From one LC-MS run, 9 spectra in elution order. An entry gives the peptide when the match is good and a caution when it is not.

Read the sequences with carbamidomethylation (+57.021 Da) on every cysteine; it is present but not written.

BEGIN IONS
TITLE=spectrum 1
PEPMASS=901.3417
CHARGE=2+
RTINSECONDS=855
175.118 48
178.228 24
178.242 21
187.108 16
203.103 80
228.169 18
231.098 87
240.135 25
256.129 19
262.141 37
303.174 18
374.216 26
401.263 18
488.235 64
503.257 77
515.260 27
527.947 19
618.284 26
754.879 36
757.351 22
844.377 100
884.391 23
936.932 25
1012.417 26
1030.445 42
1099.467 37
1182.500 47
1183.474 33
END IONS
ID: TEADSTS[Phospho]EGPEDEAQR - strong
Modifications: phosphorylation on S7
Explained peaks:
m/z 844.377: y7
m/z 231.098: b2
m/z 203.103: a2
m/z 503.257: y4
m/z 175.118: y1
m/z 1030.445: y9
m/z 1099.467: y10-H3PO4
m/z 1012.417: y9-H2O
m/z 374.216: y3
m/z 618.284: y5
m/z 303.174: y2

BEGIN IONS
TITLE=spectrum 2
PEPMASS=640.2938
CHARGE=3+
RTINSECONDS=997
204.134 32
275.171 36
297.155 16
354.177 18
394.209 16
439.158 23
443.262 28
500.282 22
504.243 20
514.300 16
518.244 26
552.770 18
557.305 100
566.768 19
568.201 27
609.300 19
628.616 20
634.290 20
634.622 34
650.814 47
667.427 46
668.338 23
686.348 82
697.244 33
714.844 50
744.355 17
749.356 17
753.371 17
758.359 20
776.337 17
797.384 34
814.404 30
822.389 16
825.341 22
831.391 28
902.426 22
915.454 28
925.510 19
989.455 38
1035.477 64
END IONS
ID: QGGGDHQIHSASDDEIPR - strong
Modifications: none
Explained peaks:
m/z 989.455: y9
m/z 634.622: prec-NH3+++
m/z 831.391: y7
m/z 902.426: y8
m/z 634.290: prec-H2O+++
m/z 744.355: y6
m/z 776.337: b8-NH3
m/z 514.300: y4

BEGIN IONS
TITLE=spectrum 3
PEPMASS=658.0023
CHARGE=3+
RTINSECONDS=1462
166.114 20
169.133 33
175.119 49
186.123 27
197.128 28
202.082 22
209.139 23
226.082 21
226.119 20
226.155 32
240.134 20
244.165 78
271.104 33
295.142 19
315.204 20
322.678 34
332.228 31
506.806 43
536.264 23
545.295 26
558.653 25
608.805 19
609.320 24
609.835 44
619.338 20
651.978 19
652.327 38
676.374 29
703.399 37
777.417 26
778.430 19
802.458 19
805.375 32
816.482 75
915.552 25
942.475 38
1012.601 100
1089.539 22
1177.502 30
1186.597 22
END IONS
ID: SNS[Phospho]PQKHTPVLELEGKK - strong; or S[Phospho]NSPQKHTPVLELEGKK - very weak
Modifications: phosphorylation on S3
Explained peaks for the first candidate:
m/z 1012.601: y9
m/z 816.482: y7
m/z 506.806: y9++
m/z 652.327: prec-NH3+++
m/z 703.399: y6
m/z 271.104: b3-H3PO4
m/z 332.228: y3
m/z 915.552: y8
m/z 202.082: b2
m/z 315.204: y3-NH3
m/z 802.458: y14++

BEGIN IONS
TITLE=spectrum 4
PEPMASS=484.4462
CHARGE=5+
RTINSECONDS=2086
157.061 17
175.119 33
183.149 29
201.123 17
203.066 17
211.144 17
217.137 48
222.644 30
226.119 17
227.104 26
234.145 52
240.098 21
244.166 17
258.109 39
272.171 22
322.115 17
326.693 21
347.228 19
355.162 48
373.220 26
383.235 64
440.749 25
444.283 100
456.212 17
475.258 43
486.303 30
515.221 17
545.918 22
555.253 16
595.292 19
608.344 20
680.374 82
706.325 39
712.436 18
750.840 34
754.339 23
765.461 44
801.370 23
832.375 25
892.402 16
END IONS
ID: DKYQVNNKHDEEYTPLPLSK - strong
Modifications: none
Explained peaks:
m/z 444.283: y4
m/z 234.145: y2
m/z 475.258: internal YTPL
m/z 750.840: b12++
m/z 222.644: y4++
m/z 227.104: b2-NH3
m/z 832.375: b13++
m/z 347.228: y3
m/z 226.119: b2-H2O
m/z 555.253: b13+++

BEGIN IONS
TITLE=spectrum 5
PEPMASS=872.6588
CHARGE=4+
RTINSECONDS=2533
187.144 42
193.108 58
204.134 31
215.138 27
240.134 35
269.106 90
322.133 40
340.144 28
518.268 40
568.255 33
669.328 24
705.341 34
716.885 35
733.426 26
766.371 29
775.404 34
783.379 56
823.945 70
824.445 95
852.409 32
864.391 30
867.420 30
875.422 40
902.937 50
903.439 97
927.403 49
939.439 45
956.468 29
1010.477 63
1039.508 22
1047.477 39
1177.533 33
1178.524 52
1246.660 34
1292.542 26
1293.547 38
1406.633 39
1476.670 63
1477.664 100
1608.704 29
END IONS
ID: AEDGPAKEEPKQADVPAAVTDAAATT[Phospho]PAAEDAATK - weak; or AEDGPAKEEPKQADVPAAVTDAAAT[Phospho]TPAAEDAATK - very weak
Explained peaks for the first candidate:
m/z 903.439: b18++ isotope
m/z 783.379: b15++
m/z 902.937: b18++
m/z 927.403: b9
m/z 705.341: y7
m/z 867.420: b17++
m/z 956.468: y10-H3PO4

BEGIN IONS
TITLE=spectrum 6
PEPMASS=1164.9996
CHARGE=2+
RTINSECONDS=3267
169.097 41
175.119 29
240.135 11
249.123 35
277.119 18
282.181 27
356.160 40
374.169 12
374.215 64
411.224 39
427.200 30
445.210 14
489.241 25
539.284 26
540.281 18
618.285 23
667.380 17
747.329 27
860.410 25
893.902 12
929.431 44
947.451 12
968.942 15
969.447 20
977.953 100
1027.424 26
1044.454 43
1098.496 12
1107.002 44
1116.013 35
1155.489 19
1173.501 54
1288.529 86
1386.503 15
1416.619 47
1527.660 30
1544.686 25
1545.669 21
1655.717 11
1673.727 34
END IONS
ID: EFPALEQKDEDS[Phospho]LEEDAQR - very strong
Modifications: phosphorylation on S12
Explained peaks:
m/z 977.953: y17-H3PO4++
m/z 1288.529: y11-H3PO4
m/z 374.215: y3
m/z 1173.501: y10-H3PO4
m/z 1416.619: y12-H3PO4
m/z 929.431: y8-H3PO4
m/z 1044.454: y9-H3PO4
m/z 169.097: internal PA
m/z 356.160: b3-H2O
m/z 411.224: internal PALE
m/z 249.123: a2
m/z 1116.013: prec-H3PO4++
m/z 1673.727: y14-H3PO4
m/z 427.200: b4-H2O
m/z 175.119: y1
m/z 282.181: internal PAL
m/z 747.329: y6
m/z 1027.424: y8
m/z 539.284: internal PALEQ
m/z 1544.686: y13-H3PO4
m/z 489.241: y4
m/z 860.410: y7
m/z 618.285: y5
m/z 277.119: b2
m/z 540.281: b5-H2O
m/z 667.380: internal PALEQK
m/z 1386.503: y11
m/z 445.210: b4
m/z 374.169: b3
m/z 893.902: y15-H3PO4++

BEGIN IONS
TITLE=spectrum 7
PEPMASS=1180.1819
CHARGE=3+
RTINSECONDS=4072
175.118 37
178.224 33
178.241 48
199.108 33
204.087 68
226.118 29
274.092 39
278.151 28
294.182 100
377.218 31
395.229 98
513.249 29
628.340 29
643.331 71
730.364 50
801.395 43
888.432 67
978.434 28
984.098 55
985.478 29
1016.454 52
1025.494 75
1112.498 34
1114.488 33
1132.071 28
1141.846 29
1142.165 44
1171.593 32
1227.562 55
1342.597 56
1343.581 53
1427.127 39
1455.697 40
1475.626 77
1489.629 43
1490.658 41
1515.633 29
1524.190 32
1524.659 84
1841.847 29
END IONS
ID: TPLT[Phospho]PPPASGTSSNTDVCSVFDSDHSASPFHSR - weak; or TPLTPPPASGTS[Phospho]SNTDVCSVFDSDHSASPFHSR - very weak; or TPLTPPPASGTSS[Phospho]NTDVCSVFDSDHSASPFHSR - very weak; or TPLTPPPAS[Phospho]GTSSNTDVCSVFDSDHSASPFHSR - very weak
Explained peaks for the first candidate:
m/z 294.182: b3-H2O
m/z 395.229: b4-H3PO4
m/z 1025.494: y9
m/z 643.331: y5
m/z 888.432: y8
m/z 1342.597: y12
m/z 1227.562: y11
m/z 730.364: y6
m/z 1489.629: b15
m/z 801.395: y7
m/z 175.118: y1
m/z 199.108: b2
m/z 513.249: y9++

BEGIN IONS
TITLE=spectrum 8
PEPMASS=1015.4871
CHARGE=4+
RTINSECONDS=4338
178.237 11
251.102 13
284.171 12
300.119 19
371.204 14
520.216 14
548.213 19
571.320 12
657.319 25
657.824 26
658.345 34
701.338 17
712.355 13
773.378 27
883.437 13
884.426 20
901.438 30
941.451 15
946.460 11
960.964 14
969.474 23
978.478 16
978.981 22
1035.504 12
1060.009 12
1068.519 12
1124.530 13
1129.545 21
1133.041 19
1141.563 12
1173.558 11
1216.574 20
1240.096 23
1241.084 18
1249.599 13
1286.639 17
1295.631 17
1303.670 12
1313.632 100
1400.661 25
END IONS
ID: QSPDHPTLGASVLHITENGPTEVDYSPSDIQDSSLSHK - strong
Modifications: none
Explained peaks:
m/z 1313.632: y12
m/z 658.345: y6
m/z 901.438: y8
m/z 773.378: y7
m/z 657.824: y12++ isotope
m/z 657.319: y12++
m/z 1400.661: y13
m/z 969.474: b19-NH3++
m/z 1240.096: b24-NH3++
m/z 1129.545: y10
m/z 1216.574: y11
m/z 548.213: b5-NH3
m/z 300.119: internal SPD
m/z 1133.041: b22-NH3++
m/z 1295.631: y12-H2O
m/z 1286.639: b13-NH3
m/z 371.204: y3
m/z 251.102: internal YS
m/z 712.355: b14-NH3++
m/z 883.437: y8-H2O
m/z 1249.599: y35+++
m/z 1141.563: b22++
m/z 1303.670: b13
m/z 1068.519: b21-NH3++
m/z 284.171: y2
m/z 571.320: y5
m/z 1173.558: b12-NH3

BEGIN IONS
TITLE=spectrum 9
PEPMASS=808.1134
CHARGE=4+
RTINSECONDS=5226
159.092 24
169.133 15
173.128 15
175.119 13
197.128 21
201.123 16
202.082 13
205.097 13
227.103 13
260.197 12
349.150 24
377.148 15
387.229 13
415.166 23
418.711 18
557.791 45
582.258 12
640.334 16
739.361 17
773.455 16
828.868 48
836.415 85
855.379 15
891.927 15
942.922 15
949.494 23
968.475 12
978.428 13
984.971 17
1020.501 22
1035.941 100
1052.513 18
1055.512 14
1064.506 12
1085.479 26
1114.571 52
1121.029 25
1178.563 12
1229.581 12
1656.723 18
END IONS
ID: S[Phospho]GSYLNSSINSAWSEHSLDPEDIRDELK - very weak; or SGS[Phospho]YLNSSINSAWSEHSLDPEDIRDELK - very weak; or SGSYLNS[Phospho]SINSAWSEHSLDPEDIRDELK - very weak; or SGSYLNSS[Phospho]INSAWSEHSLDPEDIRDELK - very weak
Explained peaks for the first candidate:
m/z 1114.571: y9
m/z 557.791: y9++
m/z 1121.029: y19++
m/z 159.092: immonium W
m/z 1020.501: y17++
m/z 984.971: y16++
m/z 773.455: y6
m/z 377.148: b4-H3PO4
m/z 891.927: y15++
m/z 387.229: y6++
m/z 260.197: y2
m/z 1229.581: y10

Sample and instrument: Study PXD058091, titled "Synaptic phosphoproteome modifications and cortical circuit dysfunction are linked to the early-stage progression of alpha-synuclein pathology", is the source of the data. The sample was taken from Mus musculus. Conditions of this sample: strain: C57; material: sensorimotor cortex homogenate; treatment: alpha-synuclein preformed fibrils; time: 3 months post-injection; extract: phosphopeptide enrichment (PolyMAC). Cleavage enzyme: trypsin. Spectra from Orbitrap Fusion Lumos, fragmentation method HCD.